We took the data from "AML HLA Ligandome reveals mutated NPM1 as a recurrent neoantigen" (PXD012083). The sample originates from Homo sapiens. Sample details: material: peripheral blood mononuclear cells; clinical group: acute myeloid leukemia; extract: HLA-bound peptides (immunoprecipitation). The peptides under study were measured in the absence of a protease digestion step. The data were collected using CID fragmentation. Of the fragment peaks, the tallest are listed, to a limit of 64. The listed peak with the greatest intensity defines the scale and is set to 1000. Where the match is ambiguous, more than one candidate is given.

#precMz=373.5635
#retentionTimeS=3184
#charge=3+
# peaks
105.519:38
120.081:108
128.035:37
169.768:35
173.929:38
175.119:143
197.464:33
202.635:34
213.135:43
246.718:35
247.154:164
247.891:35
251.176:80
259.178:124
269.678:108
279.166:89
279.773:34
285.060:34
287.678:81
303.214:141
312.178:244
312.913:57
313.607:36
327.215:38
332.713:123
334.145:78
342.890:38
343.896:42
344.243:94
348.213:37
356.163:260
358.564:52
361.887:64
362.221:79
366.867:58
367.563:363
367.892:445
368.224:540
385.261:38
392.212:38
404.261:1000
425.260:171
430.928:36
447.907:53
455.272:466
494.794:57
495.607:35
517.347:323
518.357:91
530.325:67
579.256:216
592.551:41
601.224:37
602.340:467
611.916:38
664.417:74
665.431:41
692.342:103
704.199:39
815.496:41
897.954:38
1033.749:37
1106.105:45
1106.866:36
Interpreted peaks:
175.119  y(1)+ +R
303.214  y(2)+ +K
404.261  y(3)+ +T
202.635  y(3)++
517.347  y(4)+ +L
259.178  y(4)++
664.417  y(5)+ +F
332.713  y(5)++
327.215  b(3)+ +RLG
455.272  b(4)+ +Q
602.340  b(5)+ +F
367.563  p-H2O+++
367.892  p-NH3+++
120.081  imm. F
368.224  p-NH3+++ isotope
Putative peptide: RLGQFLTKR
Assignment confidence: high
Precursor error: -3.0 ppm | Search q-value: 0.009 | Protein's organism: Homo sapiens | Order taken from the database: R1-G3